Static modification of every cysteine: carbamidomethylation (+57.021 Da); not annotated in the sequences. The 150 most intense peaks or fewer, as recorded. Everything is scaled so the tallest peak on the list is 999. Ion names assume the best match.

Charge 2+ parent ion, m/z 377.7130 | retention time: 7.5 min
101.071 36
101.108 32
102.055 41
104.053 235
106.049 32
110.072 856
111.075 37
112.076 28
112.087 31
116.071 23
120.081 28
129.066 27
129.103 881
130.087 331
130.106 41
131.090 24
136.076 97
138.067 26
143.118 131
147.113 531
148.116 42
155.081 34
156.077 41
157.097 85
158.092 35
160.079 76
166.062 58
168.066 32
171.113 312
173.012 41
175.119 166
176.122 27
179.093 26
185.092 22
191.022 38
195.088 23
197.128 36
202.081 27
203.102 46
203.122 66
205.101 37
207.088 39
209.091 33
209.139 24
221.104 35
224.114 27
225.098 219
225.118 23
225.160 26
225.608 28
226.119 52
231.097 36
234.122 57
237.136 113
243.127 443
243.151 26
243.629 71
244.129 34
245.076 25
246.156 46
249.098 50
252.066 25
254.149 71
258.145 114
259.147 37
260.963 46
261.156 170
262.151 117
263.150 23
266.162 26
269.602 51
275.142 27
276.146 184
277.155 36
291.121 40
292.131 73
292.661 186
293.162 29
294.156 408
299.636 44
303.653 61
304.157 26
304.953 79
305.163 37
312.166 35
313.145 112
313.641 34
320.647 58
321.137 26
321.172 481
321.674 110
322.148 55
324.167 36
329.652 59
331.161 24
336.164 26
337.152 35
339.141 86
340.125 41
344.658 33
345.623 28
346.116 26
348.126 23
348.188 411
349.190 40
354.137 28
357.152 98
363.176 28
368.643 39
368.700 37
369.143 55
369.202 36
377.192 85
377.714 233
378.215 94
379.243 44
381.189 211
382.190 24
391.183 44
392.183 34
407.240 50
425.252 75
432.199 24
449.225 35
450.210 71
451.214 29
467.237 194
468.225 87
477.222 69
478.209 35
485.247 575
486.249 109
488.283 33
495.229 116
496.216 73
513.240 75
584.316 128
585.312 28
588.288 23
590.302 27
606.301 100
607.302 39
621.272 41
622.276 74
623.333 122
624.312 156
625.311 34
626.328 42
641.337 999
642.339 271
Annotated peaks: immonium K (101.11) | immonium H (110.07) | immonium H isotope (111.08) | y1-H2O (129.10) | y1-NH3 (130.09) | y1-H2O isotope (130.11) | y1-NH3 isotope (131.09) | a2 (143.12) | y1 (147.11) | y1 isotope (148.12) | internal GV (157.10) | b2 (171.11) | internal SN (202.08) | internal HS-H2O (207.09) | internal VH-CO (209.14) | internal HS (225.10) | y4-H2O++ (234.12) | internal VH (237.14) | y4++ (243.13) | y4++ isotope (243.63) | y4++ 2nd isotope (244.13) | y2 (261.16) | y5++ (292.66) | y5++ isotope (293.16) | internal GVH (294.16) | y6-H2O++ (312.17) | y6++ (321.17) | y6++ isotope (321.67) | internal VHS (324.17) | y3-NH3 (331.16) | internal HSN (339.14) | y3 (348.19) | y3 isotope (349.19) | precursor++ (377.71) | precursor++ isotope (378.22) | a4 (379.24) | internal GVHS (381.19) | internal GVHS isotope (382.19) | b4 (407.24) | y4-H2O (467.24) | y4-NH3 (468.23) | y4 (485.25) | y4 isotope (486.25) | y5 (584.32) | b6-H2O (590.30) | y6-H2O (623.33) | y6-NH3 (624.31) | y6-NH3 isotope (625.31) | y6 (641.34) | y6 isotope (642.34)
Assignment: IGVHSNK
Confidence: 99%
Modifications: none
Molecular formula: C32H55N11O10
Calculated monoisotopic mass: 753.4133 Da
Share of listed intensity explained: 66%
Cleavages seen: 6 of 6
Observed mass: 753.411 Da

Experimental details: The protease here was trypsin. Instrument: Q Exactive HF (fragmentation by HCD).